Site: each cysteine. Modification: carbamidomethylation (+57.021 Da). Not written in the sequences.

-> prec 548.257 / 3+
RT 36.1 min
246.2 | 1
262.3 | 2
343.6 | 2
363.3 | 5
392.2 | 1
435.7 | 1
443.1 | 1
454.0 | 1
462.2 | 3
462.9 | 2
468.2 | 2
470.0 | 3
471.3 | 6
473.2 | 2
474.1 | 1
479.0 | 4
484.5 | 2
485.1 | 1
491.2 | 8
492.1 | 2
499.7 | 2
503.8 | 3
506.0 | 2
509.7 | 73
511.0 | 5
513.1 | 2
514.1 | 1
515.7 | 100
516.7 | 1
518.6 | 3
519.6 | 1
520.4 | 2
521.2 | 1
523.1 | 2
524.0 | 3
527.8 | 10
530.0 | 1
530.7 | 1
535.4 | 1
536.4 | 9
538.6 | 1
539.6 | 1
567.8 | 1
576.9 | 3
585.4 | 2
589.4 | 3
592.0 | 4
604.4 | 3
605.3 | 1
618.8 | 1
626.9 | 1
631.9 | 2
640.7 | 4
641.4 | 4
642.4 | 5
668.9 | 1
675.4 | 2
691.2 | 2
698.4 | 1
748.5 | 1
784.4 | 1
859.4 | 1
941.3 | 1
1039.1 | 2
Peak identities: 491.2: y4, 604.4: y5, 675.4: y6, 479.0: y9 2+, 576.9: b10 2+, 640.7: b11 2+, 589.4: b5-H3PO4, 471.3: b9-H3PO4 2+, 527.8: b10-H3PO4 2+, 592.0: b11-H3PO4 2+, 642.4: b12-H3PO4 2+, 515.7: prec-H3PO4 3+, 492.1: y4 isotope, 605.3: y5 isotope
ID: RFSES[+79.9663]PPSALQTSR
Match confidence: secure
Modified residues: phosphorylation on S5; Molecular formula: C66H108N21O26P; Intensity explained: 48%; Bonds covered: 5 of 13; Source protein: NKAP-like protein (Nkapl, Q5SZT7); Protein positions: 21-34; Protein's organism: Mus musculus; Measured neutral mass: 1641.749 Da

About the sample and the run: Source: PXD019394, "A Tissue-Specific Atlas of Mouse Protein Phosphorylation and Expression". Source organism: Mus musculus. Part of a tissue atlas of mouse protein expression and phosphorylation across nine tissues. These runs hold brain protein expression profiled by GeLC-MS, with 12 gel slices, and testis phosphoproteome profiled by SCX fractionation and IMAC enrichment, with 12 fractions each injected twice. Conditions of this sample: run type: fraction series; material: testis; extract: phosphopeptides, SCX-IMAC enrichment; fraction: 10. Digest: trypsin. Fragmentation was carried out by CID, with LTQ Orbitrap as the instrument. Fragment m/z values are accurate only to about 0.5.